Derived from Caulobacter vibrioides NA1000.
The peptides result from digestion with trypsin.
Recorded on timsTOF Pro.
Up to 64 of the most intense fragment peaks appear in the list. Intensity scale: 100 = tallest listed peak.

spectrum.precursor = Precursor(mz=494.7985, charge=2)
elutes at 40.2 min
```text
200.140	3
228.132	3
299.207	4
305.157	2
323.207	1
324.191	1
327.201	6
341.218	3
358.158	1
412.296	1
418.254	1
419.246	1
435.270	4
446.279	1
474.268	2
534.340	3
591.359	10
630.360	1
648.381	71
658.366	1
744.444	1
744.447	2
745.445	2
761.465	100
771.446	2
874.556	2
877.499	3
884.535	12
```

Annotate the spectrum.
mz,ion
761.465,y7
648.381,y6
591.359,y5
327.201,internal LGGV
435.270,y3
200.140,a2
534.340,y4
341.218,b3
228.132,b2
305.157,y2-NH3
874.556,y8
323.207,b3-H2O
324.191,b3-NH3
744.444,y7-NH3

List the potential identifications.
NILGGVIFR (very high, 99%)

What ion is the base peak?
The peak at m/z 761.465 is assigned to y7, which represents the last 7 residues (LGGVIFR), charge 1+.

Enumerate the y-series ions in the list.
y3, y4, y5, y6, y7 and y8.

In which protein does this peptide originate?
Isocitrate dehydrogenase [NADP] (CCNA_02607, A0A0H3C9I5), residues 101 to 109.